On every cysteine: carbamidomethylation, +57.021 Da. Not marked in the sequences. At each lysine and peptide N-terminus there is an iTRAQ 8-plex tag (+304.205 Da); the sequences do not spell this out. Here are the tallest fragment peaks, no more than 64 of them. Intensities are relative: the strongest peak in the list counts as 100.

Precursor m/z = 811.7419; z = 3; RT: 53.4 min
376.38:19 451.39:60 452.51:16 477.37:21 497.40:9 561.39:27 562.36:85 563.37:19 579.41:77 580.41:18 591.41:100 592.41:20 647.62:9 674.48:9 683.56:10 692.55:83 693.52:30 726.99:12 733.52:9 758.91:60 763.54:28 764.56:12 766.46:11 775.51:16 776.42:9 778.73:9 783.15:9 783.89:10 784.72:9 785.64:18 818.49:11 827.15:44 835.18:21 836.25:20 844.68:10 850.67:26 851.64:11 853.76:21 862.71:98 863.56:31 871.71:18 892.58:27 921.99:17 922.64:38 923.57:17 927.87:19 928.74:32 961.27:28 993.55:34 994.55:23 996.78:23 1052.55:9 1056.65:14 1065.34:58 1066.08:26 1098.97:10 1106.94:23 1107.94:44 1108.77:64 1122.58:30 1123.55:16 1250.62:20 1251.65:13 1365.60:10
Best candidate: ATNPSM(ox)AEQDW(diox)SAIQK
Probability: 80%
Lower-ranked matches: ATNP(ox)SMAEQDW(diox)SAIQK - 5%
Peak assignments, taking the likeliest candidate:
376.38 19 b1
451.39 60 y1
452.51 16 y1+i
477.37 21 b2
497.40 9 ?
561.39 27 y2-18
562.36 85 ?
563.37 19 ?
579.41 77 y2
580.41 18 y2+i
591.41 100 b3
592.41 20 b3+i
647.62 9 ?
674.48 9 y3-18 or b10-18^2
683.56 10 b10^2
692.55 83 y3
693.52 30 y3+i
726.99 12 ?
733.52 9 ?
758.91 60 ?
763.54 28 y4
764.56 12 y4+i
766.46 11 ?
775.51 16 b5
776.42 9 b5+i
778.73 9 ?
783.15 9 ?
783.89 10 ?
784.72 9 ?
785.64 18 ?
818.49 11 ?
827.15 44 b12-18^2
835.18 21 ?
836.25 20 ?
844.68 10 ?
850.67 26 y5
851.64 11 y5+i
853.76 21 ?
862.71 98 b13-18^2
863.56 31 ?
871.71 18 b13^2
892.58 27 ?
921.99 17 y13^2
922.64 38 ?
923.57 17 ?
927.87 19 ?
928.74 32 ?
961.27 28 ?
993.55 34 b7
994.55 23 b7+i
996.78 23 ?
1052.55 9 ?
1056.65 14 ?
1065.34 58 ?
1066.08 26 ?
1098.97 10 ?
1106.94 23 ?
1107.94 44 ?
1108.77 64 ?
1122.58 30 b8
1123.55 16 b8+i
1250.62 20 b9
1251.65 13 b9+i
1365.60 10 b10

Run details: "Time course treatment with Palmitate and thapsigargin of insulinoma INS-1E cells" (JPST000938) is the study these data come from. Organism: Rattus rattus. Experimental condition: material: INS-1E insulinoma cells; strain: INS-1E. Digestion: trypsin. Peptides were fragmented with CID and the spectra were recorded on LTQ Orbitrap Velos. Fragment masses are of low resolution, good to about 0.5 m/z.